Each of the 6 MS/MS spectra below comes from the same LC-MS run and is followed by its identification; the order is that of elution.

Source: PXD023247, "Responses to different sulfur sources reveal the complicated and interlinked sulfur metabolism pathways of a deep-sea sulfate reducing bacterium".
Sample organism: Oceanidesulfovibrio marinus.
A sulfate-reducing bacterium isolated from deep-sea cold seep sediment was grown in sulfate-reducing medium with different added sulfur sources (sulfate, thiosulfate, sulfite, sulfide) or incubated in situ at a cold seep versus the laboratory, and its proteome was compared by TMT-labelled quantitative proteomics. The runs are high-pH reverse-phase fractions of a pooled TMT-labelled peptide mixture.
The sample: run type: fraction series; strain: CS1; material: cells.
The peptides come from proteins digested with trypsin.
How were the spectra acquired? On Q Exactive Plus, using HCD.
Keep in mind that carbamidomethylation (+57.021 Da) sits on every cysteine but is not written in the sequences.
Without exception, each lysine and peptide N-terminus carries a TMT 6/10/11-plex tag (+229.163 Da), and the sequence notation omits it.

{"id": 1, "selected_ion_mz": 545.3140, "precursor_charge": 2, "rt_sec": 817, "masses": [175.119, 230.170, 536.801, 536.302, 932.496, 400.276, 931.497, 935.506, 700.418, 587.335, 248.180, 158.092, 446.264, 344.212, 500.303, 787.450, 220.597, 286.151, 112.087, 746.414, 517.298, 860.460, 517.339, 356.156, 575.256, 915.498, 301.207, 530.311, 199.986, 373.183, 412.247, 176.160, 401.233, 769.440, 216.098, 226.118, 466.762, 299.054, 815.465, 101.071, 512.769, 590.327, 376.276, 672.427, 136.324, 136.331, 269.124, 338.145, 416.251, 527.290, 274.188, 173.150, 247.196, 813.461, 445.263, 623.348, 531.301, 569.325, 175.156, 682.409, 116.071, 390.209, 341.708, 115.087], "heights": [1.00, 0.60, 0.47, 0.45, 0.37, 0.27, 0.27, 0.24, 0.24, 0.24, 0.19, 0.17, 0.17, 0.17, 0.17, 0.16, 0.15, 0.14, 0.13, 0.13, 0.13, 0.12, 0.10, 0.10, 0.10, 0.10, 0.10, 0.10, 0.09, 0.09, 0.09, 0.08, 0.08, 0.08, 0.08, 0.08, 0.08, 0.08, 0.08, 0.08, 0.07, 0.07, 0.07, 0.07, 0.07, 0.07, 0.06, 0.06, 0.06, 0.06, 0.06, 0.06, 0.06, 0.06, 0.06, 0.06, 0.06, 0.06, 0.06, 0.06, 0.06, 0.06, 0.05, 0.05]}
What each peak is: y1 175.119; y3 390.209; y5 590.327; y7 746.414; b1 344.212; b2 401.233; b3 500.303; b4 587.335; b5 700.418; b6 787.450; y1-NH3 158.092; y2-NH3 286.151; y3-NH3 373.183; b4-H2O 569.325; b5-H2O 682.409; b6-H2O 769.440; a5 672.427; precursor-NH3++ 536.801; internal-SQ 216.098; Q immonium 101.071; R-NH3 immonium 112.087; cleaved tag 230.170
Peptide call: NGVSLSQR (very high)
Explained intensity: 48%
Cleavages seen: 7 of 7

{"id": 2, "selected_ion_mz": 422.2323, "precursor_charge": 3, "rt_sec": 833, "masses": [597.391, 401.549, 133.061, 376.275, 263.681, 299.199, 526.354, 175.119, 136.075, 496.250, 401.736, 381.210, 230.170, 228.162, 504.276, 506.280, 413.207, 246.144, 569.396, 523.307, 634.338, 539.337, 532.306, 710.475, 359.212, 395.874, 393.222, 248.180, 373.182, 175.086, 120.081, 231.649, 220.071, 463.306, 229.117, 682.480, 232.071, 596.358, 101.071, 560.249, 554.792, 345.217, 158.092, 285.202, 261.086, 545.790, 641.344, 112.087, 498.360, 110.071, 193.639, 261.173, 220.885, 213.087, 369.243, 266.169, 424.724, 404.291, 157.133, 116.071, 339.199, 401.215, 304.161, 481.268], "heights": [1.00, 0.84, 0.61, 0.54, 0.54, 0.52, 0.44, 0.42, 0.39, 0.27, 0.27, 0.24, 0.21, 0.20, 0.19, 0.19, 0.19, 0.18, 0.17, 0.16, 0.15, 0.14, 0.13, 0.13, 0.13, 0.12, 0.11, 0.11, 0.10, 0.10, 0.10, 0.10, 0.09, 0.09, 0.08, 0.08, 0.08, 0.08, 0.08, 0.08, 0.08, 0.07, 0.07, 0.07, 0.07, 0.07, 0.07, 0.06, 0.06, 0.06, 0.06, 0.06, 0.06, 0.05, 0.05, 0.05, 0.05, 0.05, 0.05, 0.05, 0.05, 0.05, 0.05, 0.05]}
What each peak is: y1 175.119; y2 304.161; y4 504.276; b1++ 193.639; b4++ 381.210; b5++ 424.724; b6++ 481.268; b7++ 545.790; y1-NH3 158.092; b2-NH3 532.306; R-NH3 immonium 112.087; Y immonium 136.075; cleaved tag 230.170
Peptide call: RYPDSLER (very high)
Explained intensity: 18%
Cleavages seen: 5 of 7

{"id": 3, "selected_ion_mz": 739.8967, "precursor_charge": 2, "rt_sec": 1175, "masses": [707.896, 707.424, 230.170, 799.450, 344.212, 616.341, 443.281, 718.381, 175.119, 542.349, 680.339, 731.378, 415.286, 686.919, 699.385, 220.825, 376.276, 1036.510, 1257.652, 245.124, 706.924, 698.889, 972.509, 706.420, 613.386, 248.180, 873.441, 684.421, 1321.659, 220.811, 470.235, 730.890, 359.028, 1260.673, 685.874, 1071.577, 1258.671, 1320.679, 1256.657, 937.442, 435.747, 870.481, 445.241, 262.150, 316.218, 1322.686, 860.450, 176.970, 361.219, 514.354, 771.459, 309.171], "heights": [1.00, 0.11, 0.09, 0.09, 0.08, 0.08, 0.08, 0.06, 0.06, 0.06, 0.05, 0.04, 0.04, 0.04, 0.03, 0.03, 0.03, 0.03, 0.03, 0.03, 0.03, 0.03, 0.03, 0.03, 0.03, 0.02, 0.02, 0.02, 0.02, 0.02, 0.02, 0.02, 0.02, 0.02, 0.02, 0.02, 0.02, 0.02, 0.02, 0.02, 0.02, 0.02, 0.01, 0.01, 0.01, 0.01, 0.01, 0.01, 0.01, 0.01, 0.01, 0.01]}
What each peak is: y1 175.119; y2 262.150; y3 361.219; y6 680.339; y9 937.442; y10 1036.510; b1 344.212; b2 443.281; b3 542.349; b4 613.386; b5 684.421; b6 799.450; b7 870.481; y2-NH3 245.124; y4-NH3 445.241; y6-CH4SO 616.341; y9-CH4SO 873.441; y10-CH4SO 972.509; y11-CH4SO 1071.577; a1 316.218; a2 415.286; a3 514.354; a6 771.459; precursor-CH4SO++ 707.896; precursor-H2O++ 730.890; precursor-NH3++ 731.378; cleaved tag 230.170
Peptide call: NVVAADAM[Oxidation]TVSR (very high)
Explained intensity: 74%
Cleavages seen: 10 of 11

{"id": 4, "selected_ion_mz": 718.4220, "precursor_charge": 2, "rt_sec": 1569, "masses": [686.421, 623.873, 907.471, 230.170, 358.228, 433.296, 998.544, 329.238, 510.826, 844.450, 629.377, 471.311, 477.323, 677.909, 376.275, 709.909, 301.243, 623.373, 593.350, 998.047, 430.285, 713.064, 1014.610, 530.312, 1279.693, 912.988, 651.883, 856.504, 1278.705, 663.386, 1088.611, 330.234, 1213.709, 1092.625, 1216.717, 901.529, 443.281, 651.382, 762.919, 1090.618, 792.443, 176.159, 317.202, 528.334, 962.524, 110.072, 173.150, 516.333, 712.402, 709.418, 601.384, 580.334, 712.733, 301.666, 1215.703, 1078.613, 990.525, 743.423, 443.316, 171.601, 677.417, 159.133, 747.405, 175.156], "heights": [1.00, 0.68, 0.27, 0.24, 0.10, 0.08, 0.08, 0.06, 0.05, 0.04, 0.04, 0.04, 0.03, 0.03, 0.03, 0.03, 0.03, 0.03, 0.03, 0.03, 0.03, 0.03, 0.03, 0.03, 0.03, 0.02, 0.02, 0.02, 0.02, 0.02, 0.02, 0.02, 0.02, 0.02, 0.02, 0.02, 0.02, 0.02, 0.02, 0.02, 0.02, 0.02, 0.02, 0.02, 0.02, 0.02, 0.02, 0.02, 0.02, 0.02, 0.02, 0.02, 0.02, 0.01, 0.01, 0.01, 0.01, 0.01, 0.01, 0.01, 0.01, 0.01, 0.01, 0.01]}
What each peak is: y1 376.275; y2 433.296; y3 580.334; y8 1078.613; b1 358.228; b2 471.311; b3 528.334; b4 629.377; b5 743.423; b6 856.504; y3-CH4SO 516.333; y7-CH4SO 901.529; y8-CH4SO 1014.610; a1 330.234; a2 443.316; a4 601.384; precursor-CH4SO++ 686.421; precursor-H2O++ 709.418; precursor-NH3++ 709.909; cleaved tag 230.170
Peptide call: QLGTNLM[Oxidation]GK (high)
Explained intensity: 47%
Cleavages seen: 8 of 8

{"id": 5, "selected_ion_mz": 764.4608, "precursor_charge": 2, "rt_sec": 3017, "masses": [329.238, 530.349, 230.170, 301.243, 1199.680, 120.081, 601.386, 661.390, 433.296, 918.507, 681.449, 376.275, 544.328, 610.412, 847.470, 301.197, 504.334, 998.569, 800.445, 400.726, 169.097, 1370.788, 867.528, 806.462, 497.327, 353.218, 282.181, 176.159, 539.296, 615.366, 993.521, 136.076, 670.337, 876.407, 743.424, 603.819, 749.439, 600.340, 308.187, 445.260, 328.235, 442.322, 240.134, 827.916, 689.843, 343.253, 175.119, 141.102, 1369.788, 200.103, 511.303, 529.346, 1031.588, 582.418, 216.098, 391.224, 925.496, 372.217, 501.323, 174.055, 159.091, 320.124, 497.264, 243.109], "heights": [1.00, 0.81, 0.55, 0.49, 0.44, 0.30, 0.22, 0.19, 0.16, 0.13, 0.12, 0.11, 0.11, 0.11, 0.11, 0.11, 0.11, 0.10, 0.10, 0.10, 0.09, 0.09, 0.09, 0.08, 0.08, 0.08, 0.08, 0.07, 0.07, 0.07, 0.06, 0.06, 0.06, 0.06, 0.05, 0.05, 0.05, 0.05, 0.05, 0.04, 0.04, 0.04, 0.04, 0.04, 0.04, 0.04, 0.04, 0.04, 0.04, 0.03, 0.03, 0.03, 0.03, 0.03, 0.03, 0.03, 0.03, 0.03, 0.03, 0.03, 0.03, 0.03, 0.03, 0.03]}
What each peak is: y1 376.275; y2 433.296; y3 530.349; y4 661.390; y5 847.470; y6 918.507; y7 1031.588; y9 1199.680; y9++ 600.340; b1 329.238; b3 497.327; b4 610.412; b5 681.449; b6 867.528; b7 998.569; a1 301.243; a4 582.418; internal-PA-CO 141.102; internal-PA 169.097; internal-PAI 282.181; internal-PAIA 353.218; internal-PAIAW 539.296; internal-PAIAWM 670.337; W immonium 159.091; cleaved tag 230.170
Peptide call: VPAIAWMPGK (very high)
Explained intensity: 67%
Cleavages seen: 8 of 9

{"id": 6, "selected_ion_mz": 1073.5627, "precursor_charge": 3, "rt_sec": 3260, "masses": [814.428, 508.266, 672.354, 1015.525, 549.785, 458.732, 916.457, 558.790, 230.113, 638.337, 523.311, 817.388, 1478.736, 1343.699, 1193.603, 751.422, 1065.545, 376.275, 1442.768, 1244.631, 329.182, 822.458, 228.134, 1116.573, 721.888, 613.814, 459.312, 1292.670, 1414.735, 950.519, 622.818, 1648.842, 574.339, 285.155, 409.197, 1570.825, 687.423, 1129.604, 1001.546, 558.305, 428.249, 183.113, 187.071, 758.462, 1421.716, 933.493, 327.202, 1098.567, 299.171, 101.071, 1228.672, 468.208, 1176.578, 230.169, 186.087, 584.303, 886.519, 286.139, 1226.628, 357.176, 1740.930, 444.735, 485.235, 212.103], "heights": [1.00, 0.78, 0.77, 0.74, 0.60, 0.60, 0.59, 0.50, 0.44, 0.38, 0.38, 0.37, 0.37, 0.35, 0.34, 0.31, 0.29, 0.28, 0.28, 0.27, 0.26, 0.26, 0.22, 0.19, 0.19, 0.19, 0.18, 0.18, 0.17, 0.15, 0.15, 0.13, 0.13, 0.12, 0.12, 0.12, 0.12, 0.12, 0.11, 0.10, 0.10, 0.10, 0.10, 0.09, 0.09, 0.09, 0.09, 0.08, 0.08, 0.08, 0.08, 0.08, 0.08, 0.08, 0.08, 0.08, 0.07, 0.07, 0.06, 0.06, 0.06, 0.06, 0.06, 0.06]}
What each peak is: y1 376.275; y2 523.311; y3 638.337; y4 751.422; y5 822.458; y6 950.519; y7 1065.545; y8 1193.603; y9 1292.670; y10 1421.716; y11 1478.736; y13 1648.842; b3 558.305; b6 817.388; b7 916.457; b8 1015.525; b9 1116.573; b10 1244.631; b11 1343.699; b12 1442.768; b13 1570.825; b15 1740.930; y2-CH4SO 459.312; y3-CH4SO 574.339; y4-CH4SO 687.423; y5-CH4SO 758.462; y6-CH4SO 886.519; y6-NH3 933.493; y7-CH4SO 1001.546; y8-CH4SO 1129.604; y8-NH3 1176.578; y9-CH4SO 1228.672; y11-CH4SO 1414.735; b9-H2O 1098.567; b10-H2O 1226.628; internal-QG 186.087; internal-EG 187.071; internal-TQ-H2O 212.103; internal-QV 228.134; internal-TQ 230.113; internal-VQG 285.155; internal-GEV 286.139; internal-QGI 299.171; internal-QVV 327.202; internal-VTQ 329.182; internal-EVQ 357.176; internal-VVTQ 428.249; Q immonium 101.071; cleaved tag 230.169
Peptide call: AQEGSDVVTQVVQGIGEVQDQALDM[Oxidation]K (very high)
Explained intensity: 64%
Cleavages seen: 20 of 25